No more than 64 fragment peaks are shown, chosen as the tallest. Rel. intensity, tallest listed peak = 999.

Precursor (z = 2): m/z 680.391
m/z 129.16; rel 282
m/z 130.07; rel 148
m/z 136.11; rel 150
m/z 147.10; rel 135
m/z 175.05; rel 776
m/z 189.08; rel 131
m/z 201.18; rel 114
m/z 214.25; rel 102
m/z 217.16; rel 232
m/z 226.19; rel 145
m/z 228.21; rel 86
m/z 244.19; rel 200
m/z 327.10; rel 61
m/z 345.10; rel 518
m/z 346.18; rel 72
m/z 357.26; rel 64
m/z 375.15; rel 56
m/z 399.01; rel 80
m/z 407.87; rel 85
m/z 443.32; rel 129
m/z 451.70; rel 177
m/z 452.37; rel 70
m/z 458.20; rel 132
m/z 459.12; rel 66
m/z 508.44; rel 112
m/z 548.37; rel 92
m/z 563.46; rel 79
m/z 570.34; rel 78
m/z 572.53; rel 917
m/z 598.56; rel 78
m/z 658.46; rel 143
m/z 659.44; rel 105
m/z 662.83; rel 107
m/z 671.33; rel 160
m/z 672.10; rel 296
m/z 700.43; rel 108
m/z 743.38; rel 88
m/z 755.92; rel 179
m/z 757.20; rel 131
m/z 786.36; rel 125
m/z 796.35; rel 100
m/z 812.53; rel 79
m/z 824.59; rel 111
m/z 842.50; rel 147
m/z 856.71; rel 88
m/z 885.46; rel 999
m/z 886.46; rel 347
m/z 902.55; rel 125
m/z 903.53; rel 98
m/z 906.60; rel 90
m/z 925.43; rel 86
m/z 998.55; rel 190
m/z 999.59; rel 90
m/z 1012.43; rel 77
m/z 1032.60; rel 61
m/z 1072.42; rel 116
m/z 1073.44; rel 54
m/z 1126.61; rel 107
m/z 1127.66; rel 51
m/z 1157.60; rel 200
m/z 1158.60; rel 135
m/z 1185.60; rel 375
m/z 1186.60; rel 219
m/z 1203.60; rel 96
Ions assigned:
ion	m/z
y1 +R	175.05
y4 +LFI	548.37
y7 +PTR	902.55
y7 2+	451.70
y8 2+ +L	508.44
y9 2+ +Q	572.53
b2 +SE	217.16
b3 +Q	345.10
b4 +L	458.20
b7 +PTR	812.53
b8 +L	925.43
b9 +F	1072.42
b10 +I	1185.60
y7-NH3	885.46
y8-NH3	998.55
y9-NH3	1126.61
y9-H2O 2+	563.46
b3-H2O	327.10
a2	189.08
a10	1157.60
prec-H2O 2+	671.33
y7-NH3 13C	886.46
y8-NH3 13C	999.59
b9 13C	1073.44
y9-NH3 13C	1127.66
b10 13C	1186.60
Peptide: SEQLPTRLFIR
Match probability: 99%
Formula: C61H102N18O17
Cleavages seen: 7 of 10
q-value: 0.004

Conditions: The sample was digested using trypsin. Spectra were acquired by HCD fragmentation; the instrument was Orbitrap Fusion. Fragment m/z values are accurate only to about 0.5.